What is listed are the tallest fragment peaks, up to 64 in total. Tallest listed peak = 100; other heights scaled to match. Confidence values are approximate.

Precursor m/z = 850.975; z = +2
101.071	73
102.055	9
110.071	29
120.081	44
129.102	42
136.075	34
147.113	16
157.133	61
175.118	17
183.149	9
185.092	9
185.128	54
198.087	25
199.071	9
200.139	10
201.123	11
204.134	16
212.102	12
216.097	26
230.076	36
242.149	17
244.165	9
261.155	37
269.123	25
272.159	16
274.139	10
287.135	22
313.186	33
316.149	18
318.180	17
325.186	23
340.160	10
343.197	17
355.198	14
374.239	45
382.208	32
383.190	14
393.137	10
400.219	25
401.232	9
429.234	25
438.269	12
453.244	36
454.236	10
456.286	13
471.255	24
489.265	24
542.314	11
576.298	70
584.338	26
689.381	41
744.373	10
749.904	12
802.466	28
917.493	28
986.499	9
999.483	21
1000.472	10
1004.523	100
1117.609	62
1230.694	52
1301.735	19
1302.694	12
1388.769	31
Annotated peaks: 147.113 [y1 +K], 204.134 [y2 +G], 261.155 [y3 +G], 374.239 [y4 +L], 489.265 [y5 +D], 576.298 [y6 +S], 689.381 [y7 +I], 802.466 [y8 +I], 917.493 [y9 +D], 1004.523 [y10 +S], 1117.609 [y11 +L], 1230.694 [y12 +L], 1301.735 [y13 +A], 1388.769 [y14 +S], 185.128 [b2 +AI], 313.186 [b3 +Q], 400.219 [b4 +S], 471.255 [b5 +A], 584.338 [b6 +L], 129.102 [y1-H2O], 749.904 [y15-H2O^2+], 382.208 [b4-H2O], 383.190 [b4-NH3], 453.244 [b5-H2O], 157.133 [a2], 198.087 [internal QS-H2O], 201.123 [internal LS], 216.097 [internal QS], 242.149 [internal IQ], 269.123 [internal QSA-H2O], 272.159 [internal SAL], 287.135 [internal QSA], 316.149 [internal LSD], 429.234 [internal LLSD], 101.071 [imm(Q)]
Peptide candidates:
1. AIQSALLSDIISDLGGK, 99%
Modifications: none
Calculated monoisotopic mass: 1699.9356 Da
Explained intensity: 73%
Backbone bonds with an ion: 15 of 16
Source protein: RanBP21 (Ranbp21, Q9BP41)
Location: 1031-1047
Neutral mass: 1699.935 Da

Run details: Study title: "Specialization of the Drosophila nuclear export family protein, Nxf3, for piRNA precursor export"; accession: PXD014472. The material is from Drosophila melanogaster. Experimental condition: strain: w1118; material: ovary; genotype: wild type (control); time: 3-5 days old; treatment: Nxf3 immunoprecipitation; extract: anti-Nxf3 immunoprecipitate, on-bead trypsin digest. Digestion enzyme: trypsin. Spectra from Q Exactive HF, fragmentation method HCD.